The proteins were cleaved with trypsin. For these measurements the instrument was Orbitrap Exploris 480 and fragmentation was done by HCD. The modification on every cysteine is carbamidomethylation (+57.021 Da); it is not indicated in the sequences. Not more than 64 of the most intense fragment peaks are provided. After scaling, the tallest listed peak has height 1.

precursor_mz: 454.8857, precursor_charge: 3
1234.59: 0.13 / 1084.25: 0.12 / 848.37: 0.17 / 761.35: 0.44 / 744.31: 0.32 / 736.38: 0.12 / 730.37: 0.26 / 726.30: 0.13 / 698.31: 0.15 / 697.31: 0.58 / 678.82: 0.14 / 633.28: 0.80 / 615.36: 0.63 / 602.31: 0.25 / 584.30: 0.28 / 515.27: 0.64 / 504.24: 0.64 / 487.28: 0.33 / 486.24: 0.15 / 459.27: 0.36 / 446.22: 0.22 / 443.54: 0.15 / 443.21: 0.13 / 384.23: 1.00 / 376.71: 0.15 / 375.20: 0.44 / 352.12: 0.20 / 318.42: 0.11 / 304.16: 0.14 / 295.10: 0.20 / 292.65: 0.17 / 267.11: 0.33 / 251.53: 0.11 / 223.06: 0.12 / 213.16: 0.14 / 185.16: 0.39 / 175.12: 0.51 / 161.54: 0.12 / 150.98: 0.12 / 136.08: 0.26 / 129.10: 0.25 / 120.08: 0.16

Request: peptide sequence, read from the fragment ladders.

The precursor is at m/z 454.8857, its charge is 3+, and its neutral mass is 1361.635 Da.

From the C-terminus, the y series, with water plus one proton (19.018) as its origin:
y1 175.12: +156.10 = R
y2 304.16: +129.04 = E
y3 375.20: +71.04 = A
y4 504.24: +129.04 = E
y5 633.28: +129.04 = E
y6 761.35: +128.07 = Q
y7 848.37: +87.02 = S
The last y ion falls 514.27 short of MH+, which corresponds to a gap, not read here

The b series goes from the N-terminus, and its starting value is a proton (1.007):
b ion 384.23: +383.22 = a gap, not read here
b ion 515.27: +131.04 = M
b ion 602.31: +87.04 = S
b ion 730.37: +128.06 = Q

From these steps alone: <gap 383.22>MSQEEAER.

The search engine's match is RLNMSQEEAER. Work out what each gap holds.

RLN weighs 383.228, for the gap of 383.22.
Total: 1361.636 Da calculated, 1361.635 Da from the precursor.

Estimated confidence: 0.99
Interpreted peaks: y1 (175.12) | b5-H2O++ (292.65) | y2 (304.16) | y3 (375.20) | b3 (384.23) | a4 (487.28) | y4 (504.24) | b4 (515.27) | b5-H2O (584.30) | b5 (602.31) | y5 (633.28) | b6 (730.37) | y6-NH3 (744.31) | y6 (761.35) | y7 (848.37)